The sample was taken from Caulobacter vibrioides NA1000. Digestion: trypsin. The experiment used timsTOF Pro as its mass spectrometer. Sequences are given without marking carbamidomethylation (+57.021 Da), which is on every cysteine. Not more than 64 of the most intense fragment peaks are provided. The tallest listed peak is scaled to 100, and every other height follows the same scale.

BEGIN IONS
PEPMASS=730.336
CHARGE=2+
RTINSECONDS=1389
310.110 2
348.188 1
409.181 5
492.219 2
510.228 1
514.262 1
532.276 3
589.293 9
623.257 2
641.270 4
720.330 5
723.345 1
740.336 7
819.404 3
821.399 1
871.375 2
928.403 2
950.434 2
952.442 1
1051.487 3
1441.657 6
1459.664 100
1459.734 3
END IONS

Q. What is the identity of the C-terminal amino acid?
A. Lysine (K)

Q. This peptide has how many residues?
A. Residues: 15.

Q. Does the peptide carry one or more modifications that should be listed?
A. No modifications to list.

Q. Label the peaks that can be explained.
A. 310.110 (b3), 348.188 (y4), 409.181 (b4), 492.219 (b5-18), 510.228 (b5), 514.262 (y6-18), 532.276 (y6), 589.293 (y7), 623.257 (b6-18), 641.270 (b6), 720.330 (y8), 740.336 (b7), 819.404 (y9), 871.375 (b8), 928.403 (b9), 950.434 (y10), 1051.487 (y11), 1459.664 (p)

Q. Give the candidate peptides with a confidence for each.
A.
  HGDVTMVMGPSGSGK | 99%

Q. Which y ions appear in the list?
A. y4, y6, y7, y8, y9, y10 and y11.

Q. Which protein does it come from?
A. ABC transporter ATP-binding protein (CCNA_02173, A0A0H3C9Q6), residues 42 to 56.

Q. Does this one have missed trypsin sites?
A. Zero missed sites.